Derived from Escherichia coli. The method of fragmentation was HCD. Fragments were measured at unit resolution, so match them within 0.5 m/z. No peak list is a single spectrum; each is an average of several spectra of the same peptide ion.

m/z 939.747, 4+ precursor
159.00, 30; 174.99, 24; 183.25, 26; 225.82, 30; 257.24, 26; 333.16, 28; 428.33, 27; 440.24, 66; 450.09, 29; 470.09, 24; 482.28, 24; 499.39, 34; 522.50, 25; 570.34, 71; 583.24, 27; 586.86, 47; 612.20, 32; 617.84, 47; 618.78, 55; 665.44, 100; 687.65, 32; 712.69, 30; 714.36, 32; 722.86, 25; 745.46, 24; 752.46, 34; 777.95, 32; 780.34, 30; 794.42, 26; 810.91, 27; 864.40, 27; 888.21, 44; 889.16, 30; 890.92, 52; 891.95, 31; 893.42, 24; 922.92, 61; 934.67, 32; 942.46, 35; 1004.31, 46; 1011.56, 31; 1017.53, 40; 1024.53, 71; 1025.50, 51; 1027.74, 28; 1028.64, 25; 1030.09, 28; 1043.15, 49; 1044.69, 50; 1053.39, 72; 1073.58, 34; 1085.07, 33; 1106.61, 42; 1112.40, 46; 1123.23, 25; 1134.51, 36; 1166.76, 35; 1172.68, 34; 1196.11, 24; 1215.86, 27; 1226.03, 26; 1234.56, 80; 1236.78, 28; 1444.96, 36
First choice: LVHDFIYQGVLSVLQQQLETPLPLDDEPQPAPR (fairly confident)
Modified residues: none | Monoisotopic mass: 3754.9570 Da | Cleavages seen: 10 of 32 | Protein: DNA mismatch repair protein MutL (mutL, P23367) | Protein positions: 317-349 | Organism: Escherichia coli | Residues the ladder does not order: L1-F5, I6-G9, L11-T20, P21-L22, P23-L24, P28-Q29, P30-P32
Fragment matches:
- 665.44: y6
- 1234.56: y11
- 1024.53: y9
- 440.24: y4
- 1025.50: y9 isotope
- 586.86: b10++
- 617.84: y11++
- 1444.96: y13
- 1073.58: b9
- 1172.68: b10
- 612.20: b5
- 333.16: y6++ or b3-NH3
- 794.42: y7
- 722.86: y13++
- 174.99: y1
- 1196.11: b21-H2O++